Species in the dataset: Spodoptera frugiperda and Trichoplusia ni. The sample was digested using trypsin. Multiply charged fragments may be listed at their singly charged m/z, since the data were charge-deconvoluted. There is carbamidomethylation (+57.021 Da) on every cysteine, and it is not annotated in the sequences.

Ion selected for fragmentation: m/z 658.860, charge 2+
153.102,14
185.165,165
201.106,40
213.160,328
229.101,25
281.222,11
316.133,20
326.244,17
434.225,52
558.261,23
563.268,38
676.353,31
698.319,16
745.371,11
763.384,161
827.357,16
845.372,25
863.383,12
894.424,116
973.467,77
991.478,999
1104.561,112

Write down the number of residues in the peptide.
A total of 12 residues.

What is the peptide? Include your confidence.
VLIPMSLEGTEK, 0.99

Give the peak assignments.
185.165 a(2) | 201.106 internal PM-CO | 213.160 b(2) | 229.101 internal PM | 316.133 internal PMS | 326.244 b(3) | 434.225 y(4) | 558.261 internal PMSLE | 563.268 y(5) | 676.353 y(6) | 745.371 y(7)-H2O | 763.384 y(7) | 894.424 y(8) | 973.467 y(9)-H2O | 991.478 y(9) | 1104.561 y(10)

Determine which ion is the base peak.
That's y(9) at m/z 991.478, in other words the last 9 residues (PMSLEGTEK), charge 1+.

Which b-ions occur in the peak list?
b2 and b3.

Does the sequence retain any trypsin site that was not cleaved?
Missed cleavages: none.